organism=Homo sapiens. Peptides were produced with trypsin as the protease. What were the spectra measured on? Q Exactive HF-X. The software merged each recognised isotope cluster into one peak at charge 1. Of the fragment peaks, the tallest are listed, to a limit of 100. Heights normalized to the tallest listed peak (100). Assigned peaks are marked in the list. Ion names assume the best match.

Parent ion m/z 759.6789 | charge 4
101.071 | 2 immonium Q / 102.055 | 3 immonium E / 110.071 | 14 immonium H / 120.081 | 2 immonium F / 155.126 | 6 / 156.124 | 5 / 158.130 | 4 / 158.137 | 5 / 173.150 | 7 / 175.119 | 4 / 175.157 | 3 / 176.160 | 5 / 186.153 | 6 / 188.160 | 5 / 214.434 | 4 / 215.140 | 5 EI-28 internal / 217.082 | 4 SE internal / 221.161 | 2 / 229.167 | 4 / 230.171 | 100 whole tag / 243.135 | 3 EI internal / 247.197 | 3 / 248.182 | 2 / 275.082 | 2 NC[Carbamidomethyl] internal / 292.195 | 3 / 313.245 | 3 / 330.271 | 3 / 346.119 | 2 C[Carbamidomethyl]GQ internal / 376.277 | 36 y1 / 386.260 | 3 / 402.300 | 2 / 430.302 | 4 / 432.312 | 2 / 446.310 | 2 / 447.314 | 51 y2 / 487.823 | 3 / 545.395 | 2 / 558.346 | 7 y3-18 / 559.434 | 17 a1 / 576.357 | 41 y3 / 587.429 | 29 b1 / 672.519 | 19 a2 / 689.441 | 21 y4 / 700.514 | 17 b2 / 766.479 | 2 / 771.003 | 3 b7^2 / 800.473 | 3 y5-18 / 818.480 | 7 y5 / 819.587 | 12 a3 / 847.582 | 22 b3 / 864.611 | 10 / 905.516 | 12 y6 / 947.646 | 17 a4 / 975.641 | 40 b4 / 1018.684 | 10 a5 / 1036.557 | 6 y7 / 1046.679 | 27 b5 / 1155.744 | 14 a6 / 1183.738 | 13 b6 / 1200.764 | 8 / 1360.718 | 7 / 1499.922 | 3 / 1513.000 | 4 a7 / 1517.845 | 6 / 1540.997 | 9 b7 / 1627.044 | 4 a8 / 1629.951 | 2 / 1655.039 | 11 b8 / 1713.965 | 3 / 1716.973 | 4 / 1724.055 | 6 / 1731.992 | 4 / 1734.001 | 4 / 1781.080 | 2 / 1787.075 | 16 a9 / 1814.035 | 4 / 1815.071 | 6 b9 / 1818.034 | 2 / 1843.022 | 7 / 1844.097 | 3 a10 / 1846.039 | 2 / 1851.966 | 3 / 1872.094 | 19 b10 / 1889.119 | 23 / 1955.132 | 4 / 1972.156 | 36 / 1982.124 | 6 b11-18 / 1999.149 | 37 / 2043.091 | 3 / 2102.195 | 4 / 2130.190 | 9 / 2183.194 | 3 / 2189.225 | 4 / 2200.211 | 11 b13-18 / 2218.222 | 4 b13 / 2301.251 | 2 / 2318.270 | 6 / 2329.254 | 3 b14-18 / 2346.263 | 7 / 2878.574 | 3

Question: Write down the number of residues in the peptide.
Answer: It has 18 residues.

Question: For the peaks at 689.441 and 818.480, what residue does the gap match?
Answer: Delta = 129.039; match: glutamate (E) (residue mass 129.043).

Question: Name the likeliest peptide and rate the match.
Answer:
1. [TMT6plex]-K[TMT6plex]IFQAHK[TMT6plex]NC[Carbamidomethyl]GQMSEIEAK[TMT6plex] (confidence 0.99)

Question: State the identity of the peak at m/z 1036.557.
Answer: That peak, m/z 1036.557, is y7: the last 7 residues (MSEIEAK), charge 1+.